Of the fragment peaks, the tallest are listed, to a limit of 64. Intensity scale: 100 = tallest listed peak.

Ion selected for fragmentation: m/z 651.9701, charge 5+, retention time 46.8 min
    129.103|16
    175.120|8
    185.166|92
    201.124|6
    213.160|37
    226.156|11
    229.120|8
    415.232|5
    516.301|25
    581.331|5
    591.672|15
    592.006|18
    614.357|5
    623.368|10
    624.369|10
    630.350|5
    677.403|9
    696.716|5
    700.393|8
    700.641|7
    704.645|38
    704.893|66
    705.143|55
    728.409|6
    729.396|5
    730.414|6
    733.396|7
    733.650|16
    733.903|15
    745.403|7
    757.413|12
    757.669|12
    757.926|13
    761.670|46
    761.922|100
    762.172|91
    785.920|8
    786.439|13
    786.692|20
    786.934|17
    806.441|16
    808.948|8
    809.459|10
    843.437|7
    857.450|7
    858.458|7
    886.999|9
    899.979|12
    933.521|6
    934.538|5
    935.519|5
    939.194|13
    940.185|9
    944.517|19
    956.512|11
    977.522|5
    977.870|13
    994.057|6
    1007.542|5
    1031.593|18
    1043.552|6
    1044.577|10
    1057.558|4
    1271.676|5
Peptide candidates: {"LVIDPDRFLVTVDGVKQDLTPKEFELLR": 0.99}
Error: +6.9 ppm
Protein match: Stage 0 sporulation protein A homolog (SAMN02745219_00660, A0A1M6CG43)
Precursor neutral mass: 3254.814 Da
Ions assigned:
    129.103|16 <n/a>
    175.120|8 <y1>
    185.166|92 <a2>
    201.124|6 <int. VT>
    213.160|37 <b2>
    226.156|11 <int. PK>
    229.120|8 <int. ID>
    415.232|5 <n/a>
    516.301|25 <y8^2>
    581.331|5 <n/a>
    591.672|15 <y15^3>
    592.006|18 <y15^3 M+1>
    614.357|5 <y10-H2O^2>
    623.368|10 <y10^2>
    624.369|10 <n/a>
    630.350|5 <n/a>
    677.403|9 <y5>
    696.716|5 <y18^3>
    700.393|8 <n/a>
    700.641|7 <n/a>
    704.645|38 <n/a>
    704.893|66 <n/a>
    705.143|55 <n/a>
    728.409|6 <int. PDRFLV>
    729.396|5 <n/a>
    730.414|6 <n/a>
    733.396|7 <b13-H2O^2>
    733.650|16 <n/a>
    733.903|15 <b13-NH3^2>
    745.403|7 <n/a>
    757.413|12 <n/a>
    757.669|12 <n/a>
    757.926|13 <n/a>
    761.670|46 <n/a>
    761.922|100 <b14-H2O^2>
    762.172|91 <n/a>
    785.920|8 <n/a>
    786.439|13 <n/a>
    786.692|20 <n/a>
    786.934|17 <n/a>
    806.441|16 <y6>
    808.948|8 <y13^2>
    809.459|10 <b7>
    843.437|7 <n/a>
    857.450|7 <n/a>
    858.458|7 <n/a>
    886.999|9 <y15^2>
    899.979|12 <n/a>
    933.521|6 <n/a>
    934.538|5 <y7>
    935.519|5 <y16-H2O^2>
    939.194|13 <y24^3>
    940.185|9 <n/a>
    944.517|19 <y16^2>
    956.512|11 <b8>
    977.522|5 <y25^3>
    977.870|13 <n/a>
    994.057|6 <y17^2>
    1007.542|5 <n/a>
    1031.593|18 <y8>
    1043.552|6 <n/a>
    1044.577|10 <y18^2>
    1057.558|4 <n/a>
    1271.676|5 <n/a>

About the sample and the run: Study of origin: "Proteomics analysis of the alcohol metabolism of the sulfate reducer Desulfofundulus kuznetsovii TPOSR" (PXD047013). organism=Desulfofundulus sp. TPOSR. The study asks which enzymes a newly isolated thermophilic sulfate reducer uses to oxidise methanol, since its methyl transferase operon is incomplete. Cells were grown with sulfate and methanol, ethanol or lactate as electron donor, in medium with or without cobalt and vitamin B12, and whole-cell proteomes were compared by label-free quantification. Sample details: strain: TPOSR (DSM 110707); genome: GCF_011393055.1; material: cells; treatment: lactate (20 mM) as electron donor; time: mid-exponential phase. Proteins were proteolysed with trypsin. Acquisition: HCD on Orbitrap Exploris 480.